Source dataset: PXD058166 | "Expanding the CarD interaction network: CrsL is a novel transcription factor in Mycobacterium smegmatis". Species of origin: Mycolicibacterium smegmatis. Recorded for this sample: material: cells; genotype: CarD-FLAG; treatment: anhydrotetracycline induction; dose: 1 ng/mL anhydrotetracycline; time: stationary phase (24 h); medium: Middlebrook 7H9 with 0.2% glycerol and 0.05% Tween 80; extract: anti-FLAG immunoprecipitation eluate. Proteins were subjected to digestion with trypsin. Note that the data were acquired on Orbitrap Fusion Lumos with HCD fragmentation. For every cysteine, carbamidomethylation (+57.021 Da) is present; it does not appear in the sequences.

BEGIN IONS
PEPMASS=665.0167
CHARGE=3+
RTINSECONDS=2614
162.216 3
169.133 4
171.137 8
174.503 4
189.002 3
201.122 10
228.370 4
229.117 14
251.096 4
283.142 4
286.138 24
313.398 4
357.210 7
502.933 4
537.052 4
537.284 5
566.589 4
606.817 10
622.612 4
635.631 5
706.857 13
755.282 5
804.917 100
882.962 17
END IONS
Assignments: 606.817 = y10^2 | 706.857 = y12^2 +AE | 804.917 = y14^2 +PV | 882.962 = y16^2 +GV | 229.117 = b2 +DI | 286.138 = b3 +G | 201.122 = a2
Likeliest peptide: DIGVPVAEPAENLDEIRR
Confidence: 0.90
Modified residues: none | Molecular formula: C85H141N25O30 | Calculated mass: 1992.0276 Da | Mass error: +0.3 ppm | Intensity explained: 71% | Bonds covered: 5 of 17 | Species: Mycolicibacterium smegmatis | Measured neutral mass: 1992.028 Da | Order not fixed by the main ion series: D1-I2, P5-V6, A7-E8, P9-R18